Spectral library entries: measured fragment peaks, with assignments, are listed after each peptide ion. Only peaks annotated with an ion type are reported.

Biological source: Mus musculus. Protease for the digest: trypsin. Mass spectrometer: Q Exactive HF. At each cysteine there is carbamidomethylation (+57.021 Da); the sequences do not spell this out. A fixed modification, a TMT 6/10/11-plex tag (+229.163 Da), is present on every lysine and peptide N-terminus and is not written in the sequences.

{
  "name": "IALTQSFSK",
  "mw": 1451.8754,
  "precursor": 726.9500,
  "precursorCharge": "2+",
  "mz_values": [120.081,230.170,315.259,343.254,376.276,386.296,414.292,463.308,499.382,527.376,610.374,628.424,697.409,756.484,825.464,843.513,926.515,1039.600,1110.637],
  "intensity_values": [2.8,100.0,12.6,18.6,15.4,21.9,49.0,14.8,2.3,11.1,4.6,4.4,7.3,3.4,2.7,2.8,6.3,3.0,5.3],
  "ion": ["imm(F)","tag ion","a1","b1","y1","a2","b2","y2","a3","b3","y3","b4","y4","b5","y5","b6","y6","y7","y8"]
}
Chance of being right: 99%

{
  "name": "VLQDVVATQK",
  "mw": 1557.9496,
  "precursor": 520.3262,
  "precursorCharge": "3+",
  "mz_values": [101.071,143.118,145.097,155.081,171.113,173.092,212.103,230.114,230.170,244.093,244.157,252.671,301.244,329.239,329.708,357.177,376.276,414.329,442.323,486.325,487.308,504.335,542.387,570.382,605.383,658.410,668.384,676.420,685.409,756.483,775.488,784.477,883.548],
  "intensity_values": [3.8,2.0,2.0,1.4,1.6,2.0,1.3,1.3,27.5,2.2,3.4,1.1,6.0,21.3,1.6,1.2,33.9,1.2,18.7,1.8,9.7,15.6,1.4,11.5,14.1,5.3,2.3,12.6,100.0,4.2,2.9,19.5,2.8],
  "ion": ["imm(Q)","VA-CO internal","AT-CO internal","AT-H2O internal","VA internal","AT internal","TQ-H2O internal","TQ internal","tag ion","QD internal","y2-NH3++","y2++","a1","b1","y4-H2O++","LQD internal","y1","a2","b2","y2-H2O","y2-NH3","y2","a3","b3","y3","y4-H2O","b4-NH3","y4","b4","a5","y5","b5","b6"]
}
Chance of being right: 99%